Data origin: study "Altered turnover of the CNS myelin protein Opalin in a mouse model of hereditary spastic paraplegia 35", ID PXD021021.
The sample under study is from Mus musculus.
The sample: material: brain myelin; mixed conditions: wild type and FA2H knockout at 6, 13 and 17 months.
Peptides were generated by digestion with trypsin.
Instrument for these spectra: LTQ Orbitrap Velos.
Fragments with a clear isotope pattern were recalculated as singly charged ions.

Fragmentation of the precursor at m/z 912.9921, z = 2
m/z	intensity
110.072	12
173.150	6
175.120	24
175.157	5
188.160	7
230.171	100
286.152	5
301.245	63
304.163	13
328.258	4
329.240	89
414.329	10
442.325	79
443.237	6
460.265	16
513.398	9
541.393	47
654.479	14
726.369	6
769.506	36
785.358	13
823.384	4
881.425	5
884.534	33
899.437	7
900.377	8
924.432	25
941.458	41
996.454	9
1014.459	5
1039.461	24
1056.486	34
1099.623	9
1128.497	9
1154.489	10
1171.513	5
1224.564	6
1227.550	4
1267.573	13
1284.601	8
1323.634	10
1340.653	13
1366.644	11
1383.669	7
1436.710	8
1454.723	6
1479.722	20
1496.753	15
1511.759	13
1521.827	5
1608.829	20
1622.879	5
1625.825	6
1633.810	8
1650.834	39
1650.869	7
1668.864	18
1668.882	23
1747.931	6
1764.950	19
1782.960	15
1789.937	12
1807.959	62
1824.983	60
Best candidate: [TMT6plex]-VLVLDDTNHERER
Match probability: 99%
Not ruled out: none close
Molecular formula: C74[13C]4H130N23[15N]O26; Error: +0.2 ppm; Cleavages seen: 10 of 12; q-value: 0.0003; From protein: 2',3'-cyclic-nucleotide 3'-phosphodiesterase (Cnp, P16330); Protein positions: 117-129; Precursor neutral mass: 1823.970 Da
Fragment ions:
ion	m/z
imm(H)	110.072
y1	175.120
whole tag	230.171
y2-H2O	286.152
a1	301.245
y2	304.163
b1	329.240
a2	414.329
b2	442.325
y3-NH3	443.237
y3	460.265
a3	513.398
b3	541.393
b4	654.479
y5	726.369
b5	769.506
y6-NH3	823.384
b6	884.534
y7-NH3	924.432
y7	941.458
y8-NH3	1039.461
y8	1056.486
b8	1099.623
y9-NH3	1154.489
y9	1171.513
y10-NH3	1267.573
y10	1284.601
y11-NH3	1366.644
y11	1383.669
y12-NH3	1479.722
y12	1496.753
b11	1521.827
a12	1622.879
b12	1650.869
precursor	1824.983